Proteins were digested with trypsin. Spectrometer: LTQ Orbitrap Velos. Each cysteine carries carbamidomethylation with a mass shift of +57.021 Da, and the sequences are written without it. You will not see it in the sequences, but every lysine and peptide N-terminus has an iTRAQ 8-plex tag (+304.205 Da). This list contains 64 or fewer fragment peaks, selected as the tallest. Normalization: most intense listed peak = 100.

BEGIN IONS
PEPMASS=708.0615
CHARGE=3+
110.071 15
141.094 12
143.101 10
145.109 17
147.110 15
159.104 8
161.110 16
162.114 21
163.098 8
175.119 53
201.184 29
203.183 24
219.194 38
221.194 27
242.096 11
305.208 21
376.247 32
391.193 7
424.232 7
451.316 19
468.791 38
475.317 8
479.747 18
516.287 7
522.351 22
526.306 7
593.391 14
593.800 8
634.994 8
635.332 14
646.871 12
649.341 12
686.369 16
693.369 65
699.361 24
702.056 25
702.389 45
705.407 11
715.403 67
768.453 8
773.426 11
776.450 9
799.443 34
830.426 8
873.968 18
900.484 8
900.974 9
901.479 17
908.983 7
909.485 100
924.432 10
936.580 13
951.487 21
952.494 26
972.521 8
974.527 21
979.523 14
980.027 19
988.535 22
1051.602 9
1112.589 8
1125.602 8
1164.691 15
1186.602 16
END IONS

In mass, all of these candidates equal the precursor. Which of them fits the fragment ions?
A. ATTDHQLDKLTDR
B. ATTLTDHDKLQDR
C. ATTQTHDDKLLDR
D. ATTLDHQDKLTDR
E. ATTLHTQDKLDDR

Option A, ATTDHQLDKLTDR.

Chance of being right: 99%
Peak annotations: {"175.119": "y1", "391.193": "y3", "936.580": "y5", "468.791": "y5++", "1051.602": "y6", "526.306": "y6++", "1164.691": "y7", "646.871": "y8++", "715.403": "y9++", "873.968": "y12++", "376.247": "b1", "693.369": "b4", "830.426": "b5", "479.747": "b6++", "1186.602": "b8", "593.800": "b8++", "974.527": "b12++", "702.056": "p-H2O+++", "702.389": "p-NH3+++", "110.071": "imm. H"}